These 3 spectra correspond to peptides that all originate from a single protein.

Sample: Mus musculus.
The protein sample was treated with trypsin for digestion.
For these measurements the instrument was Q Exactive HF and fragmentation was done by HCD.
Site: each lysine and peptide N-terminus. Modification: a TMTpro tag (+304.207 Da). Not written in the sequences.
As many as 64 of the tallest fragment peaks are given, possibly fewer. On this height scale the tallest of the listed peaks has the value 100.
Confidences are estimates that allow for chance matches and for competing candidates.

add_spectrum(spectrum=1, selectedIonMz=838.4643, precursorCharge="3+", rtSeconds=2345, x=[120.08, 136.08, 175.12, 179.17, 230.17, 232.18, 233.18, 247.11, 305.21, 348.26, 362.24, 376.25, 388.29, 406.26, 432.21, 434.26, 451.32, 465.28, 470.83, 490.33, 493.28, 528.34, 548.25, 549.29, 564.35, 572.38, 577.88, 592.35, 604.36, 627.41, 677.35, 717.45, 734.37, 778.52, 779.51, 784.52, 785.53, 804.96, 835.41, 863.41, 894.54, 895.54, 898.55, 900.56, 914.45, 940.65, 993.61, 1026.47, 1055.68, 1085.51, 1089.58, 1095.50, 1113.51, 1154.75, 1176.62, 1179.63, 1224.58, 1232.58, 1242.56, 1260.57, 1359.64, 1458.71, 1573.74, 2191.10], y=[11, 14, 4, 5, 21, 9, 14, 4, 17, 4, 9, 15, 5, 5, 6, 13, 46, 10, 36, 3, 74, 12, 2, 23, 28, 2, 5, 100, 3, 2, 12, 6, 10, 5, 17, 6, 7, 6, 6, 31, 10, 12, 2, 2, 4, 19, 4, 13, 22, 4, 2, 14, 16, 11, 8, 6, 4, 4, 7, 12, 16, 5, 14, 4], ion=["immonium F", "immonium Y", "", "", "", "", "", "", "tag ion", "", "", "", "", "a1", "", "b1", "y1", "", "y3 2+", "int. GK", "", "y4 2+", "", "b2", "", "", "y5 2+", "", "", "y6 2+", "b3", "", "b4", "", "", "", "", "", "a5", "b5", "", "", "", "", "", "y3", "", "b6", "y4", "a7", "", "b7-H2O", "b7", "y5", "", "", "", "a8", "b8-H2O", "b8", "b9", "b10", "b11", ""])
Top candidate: EDQGEYSFVVDGKK
Conf.: secure, 99%

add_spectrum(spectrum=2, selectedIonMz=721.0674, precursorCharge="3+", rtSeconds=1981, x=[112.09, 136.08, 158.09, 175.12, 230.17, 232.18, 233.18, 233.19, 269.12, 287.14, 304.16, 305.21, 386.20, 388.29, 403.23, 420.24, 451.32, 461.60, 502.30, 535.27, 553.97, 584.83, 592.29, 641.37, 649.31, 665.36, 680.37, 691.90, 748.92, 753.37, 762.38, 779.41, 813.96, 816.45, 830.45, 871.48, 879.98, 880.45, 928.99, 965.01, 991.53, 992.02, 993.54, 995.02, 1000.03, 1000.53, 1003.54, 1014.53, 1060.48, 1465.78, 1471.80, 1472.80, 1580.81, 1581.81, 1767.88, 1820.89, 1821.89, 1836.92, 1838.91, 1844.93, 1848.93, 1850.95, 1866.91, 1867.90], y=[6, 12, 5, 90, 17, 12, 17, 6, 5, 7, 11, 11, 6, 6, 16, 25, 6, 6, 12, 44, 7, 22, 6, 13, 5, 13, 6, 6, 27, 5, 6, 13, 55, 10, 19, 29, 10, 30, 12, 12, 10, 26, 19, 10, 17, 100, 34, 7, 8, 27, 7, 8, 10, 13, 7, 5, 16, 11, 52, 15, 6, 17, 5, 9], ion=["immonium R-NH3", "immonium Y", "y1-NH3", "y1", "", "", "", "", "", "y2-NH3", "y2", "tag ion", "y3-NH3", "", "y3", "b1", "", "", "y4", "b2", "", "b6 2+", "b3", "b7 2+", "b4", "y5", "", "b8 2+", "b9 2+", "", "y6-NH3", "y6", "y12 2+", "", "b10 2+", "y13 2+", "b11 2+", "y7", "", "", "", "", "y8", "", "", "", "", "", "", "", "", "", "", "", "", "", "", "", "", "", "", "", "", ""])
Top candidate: DDGGSKITNYVVER
Conf.: secure, 99%

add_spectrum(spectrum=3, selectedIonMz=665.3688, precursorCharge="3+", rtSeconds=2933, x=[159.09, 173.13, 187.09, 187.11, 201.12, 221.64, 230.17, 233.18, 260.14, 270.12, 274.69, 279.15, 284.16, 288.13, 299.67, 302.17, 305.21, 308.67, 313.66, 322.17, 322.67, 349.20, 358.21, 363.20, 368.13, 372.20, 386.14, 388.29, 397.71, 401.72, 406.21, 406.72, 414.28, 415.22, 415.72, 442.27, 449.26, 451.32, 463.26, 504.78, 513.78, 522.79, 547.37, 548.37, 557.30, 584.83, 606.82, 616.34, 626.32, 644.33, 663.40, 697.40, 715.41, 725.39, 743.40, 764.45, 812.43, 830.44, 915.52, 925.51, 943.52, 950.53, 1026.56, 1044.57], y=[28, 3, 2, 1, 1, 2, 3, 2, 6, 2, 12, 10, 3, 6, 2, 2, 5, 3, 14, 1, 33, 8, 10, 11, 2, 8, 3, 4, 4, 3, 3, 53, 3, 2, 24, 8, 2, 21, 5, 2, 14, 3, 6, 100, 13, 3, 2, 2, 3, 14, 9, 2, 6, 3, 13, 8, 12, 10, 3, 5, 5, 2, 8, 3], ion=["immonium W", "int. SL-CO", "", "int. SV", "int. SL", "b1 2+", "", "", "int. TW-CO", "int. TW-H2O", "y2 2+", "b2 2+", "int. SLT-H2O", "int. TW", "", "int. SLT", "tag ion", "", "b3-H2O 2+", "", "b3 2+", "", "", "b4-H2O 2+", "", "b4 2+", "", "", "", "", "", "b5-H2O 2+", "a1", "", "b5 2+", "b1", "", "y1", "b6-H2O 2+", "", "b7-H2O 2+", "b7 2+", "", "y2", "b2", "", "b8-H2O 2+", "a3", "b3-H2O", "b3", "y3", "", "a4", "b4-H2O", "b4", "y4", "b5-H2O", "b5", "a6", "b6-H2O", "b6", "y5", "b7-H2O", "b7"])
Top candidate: HDSVSLTWTDPK
Conf.: secure, 99%

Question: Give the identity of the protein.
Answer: Titin (Ttn, A2ASS6).